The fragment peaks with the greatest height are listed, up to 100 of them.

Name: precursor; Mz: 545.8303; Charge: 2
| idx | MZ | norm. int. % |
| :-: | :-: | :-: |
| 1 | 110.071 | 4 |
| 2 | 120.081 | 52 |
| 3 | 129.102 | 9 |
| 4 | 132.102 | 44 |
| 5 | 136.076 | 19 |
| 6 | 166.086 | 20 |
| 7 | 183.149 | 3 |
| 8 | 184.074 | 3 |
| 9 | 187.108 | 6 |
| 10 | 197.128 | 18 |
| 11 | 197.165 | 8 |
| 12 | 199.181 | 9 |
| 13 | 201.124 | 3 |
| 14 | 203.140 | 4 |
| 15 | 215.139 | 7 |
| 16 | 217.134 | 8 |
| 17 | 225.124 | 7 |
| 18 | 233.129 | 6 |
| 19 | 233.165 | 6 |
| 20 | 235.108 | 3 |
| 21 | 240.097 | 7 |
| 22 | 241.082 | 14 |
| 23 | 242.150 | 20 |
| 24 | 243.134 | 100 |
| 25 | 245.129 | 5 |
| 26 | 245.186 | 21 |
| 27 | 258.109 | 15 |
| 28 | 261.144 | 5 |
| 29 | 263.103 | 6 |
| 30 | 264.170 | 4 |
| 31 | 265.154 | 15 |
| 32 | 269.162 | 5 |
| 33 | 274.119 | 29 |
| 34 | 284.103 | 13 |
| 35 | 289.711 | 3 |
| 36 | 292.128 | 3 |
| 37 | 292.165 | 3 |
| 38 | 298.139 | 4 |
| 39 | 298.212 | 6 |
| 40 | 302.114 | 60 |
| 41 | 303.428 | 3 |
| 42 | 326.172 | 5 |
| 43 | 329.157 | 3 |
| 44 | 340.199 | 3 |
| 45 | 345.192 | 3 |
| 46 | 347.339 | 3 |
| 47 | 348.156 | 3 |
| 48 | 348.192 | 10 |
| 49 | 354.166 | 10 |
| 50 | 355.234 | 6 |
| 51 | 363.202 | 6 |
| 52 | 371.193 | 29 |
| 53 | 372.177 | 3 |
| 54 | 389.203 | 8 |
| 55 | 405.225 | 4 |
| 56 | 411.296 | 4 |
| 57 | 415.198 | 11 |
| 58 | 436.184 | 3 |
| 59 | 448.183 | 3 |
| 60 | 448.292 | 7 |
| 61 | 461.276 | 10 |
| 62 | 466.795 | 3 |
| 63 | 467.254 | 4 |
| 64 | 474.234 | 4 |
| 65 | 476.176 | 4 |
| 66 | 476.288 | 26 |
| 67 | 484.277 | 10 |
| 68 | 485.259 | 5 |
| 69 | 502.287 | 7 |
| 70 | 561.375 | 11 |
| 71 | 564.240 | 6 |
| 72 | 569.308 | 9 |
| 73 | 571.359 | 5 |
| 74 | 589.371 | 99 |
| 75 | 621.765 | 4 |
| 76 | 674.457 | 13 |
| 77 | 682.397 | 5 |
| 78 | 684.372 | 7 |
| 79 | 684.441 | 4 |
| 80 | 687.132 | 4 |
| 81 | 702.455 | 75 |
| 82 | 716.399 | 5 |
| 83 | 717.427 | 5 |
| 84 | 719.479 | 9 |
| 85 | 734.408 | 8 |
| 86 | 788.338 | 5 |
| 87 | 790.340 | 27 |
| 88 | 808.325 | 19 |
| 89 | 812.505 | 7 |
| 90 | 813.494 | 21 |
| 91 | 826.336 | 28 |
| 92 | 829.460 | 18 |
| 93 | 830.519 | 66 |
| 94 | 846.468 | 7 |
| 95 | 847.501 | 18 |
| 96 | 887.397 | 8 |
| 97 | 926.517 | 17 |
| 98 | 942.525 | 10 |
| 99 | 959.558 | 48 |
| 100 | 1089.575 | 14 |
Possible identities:
1. KYALLLQEL (98%)
PTMs: none; Calculated mass: 1089.6434 Da; Mass error: +2.4 ppm; Bond coverage: 7 of 8; Protein: Puratrophin-1 (PLEKHG4, Q58EX7); Observed mass: 1089.646 Da
Annotation:
132.102  y1+ +L
261.144  y2+ +E
389.203  y3+ +Q
502.287  y4+ +L
292.165  b2+ +KY
363.202  b3+ +A
476.288  b4+ +L
589.371  b5+ +L
702.455  b6+ +L
830.519  b7+ +Q
959.558  b8+ +E
243.134  y2-H2O+
371.193  y3-H2O+
372.177  y3-NH3+
484.277  y4-H2O+
485.259  y4-NH3+
345.192  b3-H2O+
571.359  b5-H2O+
684.441  b6-H2O+
812.505  b7-H2O+
813.494  b7-NH3+
942.525  b8-NH3+
264.170  a2+
448.292  a4+
561.375  a5+
674.457  a6+
235.108  int. YA
240.097  int. QE-H2O
242.150  int. LQ
258.109  int. QE
298.212  int. ALL
348.192  int. YAL
355.234  int. LLQ
411.296  int. ALLL
461.276  int. YALL
136.076  imm(Y)

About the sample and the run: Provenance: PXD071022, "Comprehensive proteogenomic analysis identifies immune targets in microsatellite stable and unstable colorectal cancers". Sample source (organism): Homo sapiens. Sample conditions: material: primary tumor tissue (large intestine); clinical group: colorectal adenocarcinoma; extract: HLA class I peptides (W6/32 immunoprecipitation). Undigested sample; no protease applied. These spectra were measured on Orbitrap Ascend.